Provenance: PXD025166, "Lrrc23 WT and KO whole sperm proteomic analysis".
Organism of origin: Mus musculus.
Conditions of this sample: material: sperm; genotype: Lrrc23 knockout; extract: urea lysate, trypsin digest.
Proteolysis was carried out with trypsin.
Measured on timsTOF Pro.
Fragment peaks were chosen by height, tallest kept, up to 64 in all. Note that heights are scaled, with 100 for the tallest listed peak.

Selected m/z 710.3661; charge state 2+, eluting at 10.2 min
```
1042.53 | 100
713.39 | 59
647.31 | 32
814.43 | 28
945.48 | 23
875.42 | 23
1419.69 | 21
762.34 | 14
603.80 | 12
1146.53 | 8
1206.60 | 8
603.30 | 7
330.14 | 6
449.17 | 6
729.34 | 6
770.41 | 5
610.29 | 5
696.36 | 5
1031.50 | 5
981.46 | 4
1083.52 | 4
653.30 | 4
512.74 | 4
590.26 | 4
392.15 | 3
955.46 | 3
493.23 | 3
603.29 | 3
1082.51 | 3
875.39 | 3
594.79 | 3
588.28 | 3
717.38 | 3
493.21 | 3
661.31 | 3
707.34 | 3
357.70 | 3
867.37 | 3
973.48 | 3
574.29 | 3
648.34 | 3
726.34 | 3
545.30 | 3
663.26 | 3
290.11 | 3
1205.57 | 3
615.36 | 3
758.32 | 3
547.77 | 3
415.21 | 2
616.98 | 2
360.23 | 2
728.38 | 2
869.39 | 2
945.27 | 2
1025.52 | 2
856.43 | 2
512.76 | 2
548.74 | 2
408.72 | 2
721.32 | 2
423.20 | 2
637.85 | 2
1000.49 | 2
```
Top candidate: TLYPMTPAIEQR
Posterior probability: 99%
Runners-up: none in contention
Mass error: -3.6 ppm | Protein: DDB1- and CUL4-associated factor 1 (Dcaf1, Q80TR8) | Order not shown by the fragments: T1-L2, P7-A8, I9-R12
Identified fragments: y9 at 1042.53; y6 at 713.39; y7 at 814.43; y8 at 945.48; b8 at 875.42; y10(2+) at 603.30; internal PMT at 330.14; y6-NH3 at 696.36; y10-NH3(2+) at 594.79; b5-H2O at 588.28; b6 at 707.34; y4 at 545.30; y10 at 1205.57; y9-NH3 at 1025.52; y9-H2O(2+) at 512.76